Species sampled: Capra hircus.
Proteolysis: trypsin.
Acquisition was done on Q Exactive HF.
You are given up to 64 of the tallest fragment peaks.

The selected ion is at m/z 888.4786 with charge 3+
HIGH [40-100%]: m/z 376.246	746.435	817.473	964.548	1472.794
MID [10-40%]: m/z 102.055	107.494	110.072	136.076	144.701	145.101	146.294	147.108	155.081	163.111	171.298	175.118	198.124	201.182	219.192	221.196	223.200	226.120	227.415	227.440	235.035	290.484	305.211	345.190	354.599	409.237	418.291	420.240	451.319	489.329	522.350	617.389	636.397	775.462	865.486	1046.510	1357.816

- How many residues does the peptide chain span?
  Number of residues: 19.

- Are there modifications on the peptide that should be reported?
  Yes - an iTRAQ 8-plex tag on the N-terminus and an iTRAQ 8-plex tag on K19.

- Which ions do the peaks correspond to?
  y1 at 451.319 | y2 at 522.350 | y3 at 636.397 | b1 at 376.246 | b2 at 489.329 | b3 at 617.389 | b4 at 746.435 | b5 at 817.473 | b6 at 964.548 | int(PGA) at 226.120 | imm(E) at 102.055 | imm(Y) at 136.076 | whole tag at 305.211

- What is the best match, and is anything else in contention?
  1. [iTRAQ8plex]-ALQEAFPGAFGELYTQNAK[iTRAQ8plex] (prob. 99%)

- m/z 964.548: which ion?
  Ion: b6. m/z: 964.548. Corresponds to the first 6 residues (ALQEAF), charge 1+.

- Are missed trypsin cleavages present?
  There are none.

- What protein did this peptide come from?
  Glypican-1 (GPC1, A0A452G224), residues 121 to 139 (other genes whose proteins hold it: 1).